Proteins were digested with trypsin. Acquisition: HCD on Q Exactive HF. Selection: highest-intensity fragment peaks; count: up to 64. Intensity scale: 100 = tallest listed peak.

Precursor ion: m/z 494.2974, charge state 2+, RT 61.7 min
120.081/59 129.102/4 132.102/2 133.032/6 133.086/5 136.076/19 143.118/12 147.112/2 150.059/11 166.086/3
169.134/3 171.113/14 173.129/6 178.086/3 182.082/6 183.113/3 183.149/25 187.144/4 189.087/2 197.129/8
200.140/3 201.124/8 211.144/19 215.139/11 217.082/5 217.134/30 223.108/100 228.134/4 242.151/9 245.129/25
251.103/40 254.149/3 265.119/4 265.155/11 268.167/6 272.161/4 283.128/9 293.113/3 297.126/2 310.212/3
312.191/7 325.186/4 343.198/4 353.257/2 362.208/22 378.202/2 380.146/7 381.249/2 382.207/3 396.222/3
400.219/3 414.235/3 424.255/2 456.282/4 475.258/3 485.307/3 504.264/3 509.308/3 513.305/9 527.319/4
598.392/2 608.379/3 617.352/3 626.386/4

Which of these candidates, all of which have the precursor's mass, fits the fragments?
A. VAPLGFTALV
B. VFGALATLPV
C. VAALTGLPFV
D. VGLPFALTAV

Choice C, VAALTGLPFV.

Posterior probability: 0.95
Peaks accounted for: y2+ at 265.155, y3+ at 362.208, b2+ at 171.113, b3+ at 242.151, b5+ at 456.282, b6+ at 513.305, b7+ at 626.386, b7-H2O+ at 608.379, a2+ at 143.118, a6+ at 485.307, a7+ at 598.392, int(LTG-H2O) at 254.149, int(GLP) at 268.167, int(LTG) at 272.161, int(ALTG) at 343.198, immonium F at 120.081